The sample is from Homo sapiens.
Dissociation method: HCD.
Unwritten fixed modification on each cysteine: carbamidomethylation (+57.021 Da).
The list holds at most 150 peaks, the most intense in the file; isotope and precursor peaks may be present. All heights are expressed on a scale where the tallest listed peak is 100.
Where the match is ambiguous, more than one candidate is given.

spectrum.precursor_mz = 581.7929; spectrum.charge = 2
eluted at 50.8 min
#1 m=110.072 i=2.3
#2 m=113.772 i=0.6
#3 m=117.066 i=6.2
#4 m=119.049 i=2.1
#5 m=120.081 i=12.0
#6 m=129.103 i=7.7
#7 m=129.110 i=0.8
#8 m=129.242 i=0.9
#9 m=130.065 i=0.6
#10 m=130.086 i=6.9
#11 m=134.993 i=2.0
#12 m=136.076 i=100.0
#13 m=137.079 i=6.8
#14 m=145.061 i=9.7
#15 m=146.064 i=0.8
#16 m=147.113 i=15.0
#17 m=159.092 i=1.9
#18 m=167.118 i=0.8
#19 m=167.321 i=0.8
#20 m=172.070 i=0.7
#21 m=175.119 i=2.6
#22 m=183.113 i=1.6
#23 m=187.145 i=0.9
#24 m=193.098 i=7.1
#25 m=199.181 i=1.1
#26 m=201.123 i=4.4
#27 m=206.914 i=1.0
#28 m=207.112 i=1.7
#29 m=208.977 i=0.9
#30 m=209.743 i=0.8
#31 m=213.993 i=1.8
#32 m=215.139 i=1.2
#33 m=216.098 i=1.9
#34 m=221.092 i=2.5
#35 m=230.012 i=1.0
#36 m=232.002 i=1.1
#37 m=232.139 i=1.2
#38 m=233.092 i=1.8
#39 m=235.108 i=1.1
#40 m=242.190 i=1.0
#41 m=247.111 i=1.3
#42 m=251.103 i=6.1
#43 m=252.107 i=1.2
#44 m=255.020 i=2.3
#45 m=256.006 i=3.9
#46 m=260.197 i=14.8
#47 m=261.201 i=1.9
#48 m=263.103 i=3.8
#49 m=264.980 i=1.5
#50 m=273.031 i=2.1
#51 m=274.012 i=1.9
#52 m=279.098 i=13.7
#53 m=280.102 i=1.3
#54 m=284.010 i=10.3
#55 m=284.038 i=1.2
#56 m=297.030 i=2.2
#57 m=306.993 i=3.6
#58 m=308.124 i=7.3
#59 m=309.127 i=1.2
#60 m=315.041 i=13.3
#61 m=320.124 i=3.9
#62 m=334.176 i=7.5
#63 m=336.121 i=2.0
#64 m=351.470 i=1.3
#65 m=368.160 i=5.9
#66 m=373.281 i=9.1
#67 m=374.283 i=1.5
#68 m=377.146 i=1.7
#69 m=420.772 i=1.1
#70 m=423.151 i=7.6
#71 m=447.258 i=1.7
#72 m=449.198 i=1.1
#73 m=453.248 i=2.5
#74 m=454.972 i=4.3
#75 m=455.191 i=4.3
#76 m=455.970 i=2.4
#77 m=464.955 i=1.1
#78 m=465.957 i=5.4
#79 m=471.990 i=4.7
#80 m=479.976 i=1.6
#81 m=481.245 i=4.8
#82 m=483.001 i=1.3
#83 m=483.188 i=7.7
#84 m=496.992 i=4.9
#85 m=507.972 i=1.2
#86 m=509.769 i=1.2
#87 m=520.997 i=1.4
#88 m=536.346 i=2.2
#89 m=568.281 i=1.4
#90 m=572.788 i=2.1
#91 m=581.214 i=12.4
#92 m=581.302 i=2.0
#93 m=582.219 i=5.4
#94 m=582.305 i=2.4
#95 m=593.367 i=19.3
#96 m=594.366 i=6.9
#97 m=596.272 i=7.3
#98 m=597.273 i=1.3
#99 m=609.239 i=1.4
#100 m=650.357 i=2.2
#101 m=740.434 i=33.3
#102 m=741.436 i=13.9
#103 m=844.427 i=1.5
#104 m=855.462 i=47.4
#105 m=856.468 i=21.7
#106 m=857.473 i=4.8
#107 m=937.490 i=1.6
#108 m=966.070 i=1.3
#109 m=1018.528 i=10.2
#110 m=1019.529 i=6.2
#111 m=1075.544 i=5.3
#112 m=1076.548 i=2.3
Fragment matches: 147.113 is y1 +K; 260.197 is y2 +I; 373.281 is y3 +L; 536.346 is y4 +Y; 593.367 is y5 +G; 740.434 is y6 +F; 855.462 is y7 +D; 1018.528 is y8 +Y; 509.769 is y8++; 1075.544 is y9 +G; 145.061 is b2 +SG; 308.124 is b3 +Y; 423.151 is b4 +D; 129.103 is y1-H2O; 130.086 is y1-NH3; 117.066 is a2; 572.788 is prec-H2O++; 193.098 is int. GY-CO; 221.092 is int. GY; 235.108 is int. DF-CO; 251.103 is int. YD-CO; 263.103 is int. DF; 279.098 is int. YD; 320.124 is int. DFG; 334.176 is int. GYL; 336.121 is int. GYD; 368.160 is int. FGY; 447.258 is int. GYLI; 481.245 is int. FGYL; 483.188 is int. GYDF; 120.081 is imm(F); 136.076 is imm(Y); 137.079 is imm(Y) 13C; 146.064 is b2 13C; 252.107 is int. YD-CO 13C; 261.201 is y2 13C; 280.102 is int. YD 13C; 309.127 is b3 13C; 374.283 is y3 13C; 594.366 is y5 13C; 741.436 is y6 13C; 856.468 is y7 13C; 857.473 is y7 13C2; 1019.529 is y8 13C; 1076.548 is y9 13C
Best hit: SGYDFGYLIK
Estimated confidence: secure
PTMs: none
Theoretical neutral mass: 1161.5706 Da
Precursor error: +0.5 ppm
Bond coverage: 9 of 9
Protein's organism: Homo sapiens
Precursor neutral mass: 1161.571 Da
Residues whose order the peaks leave open: none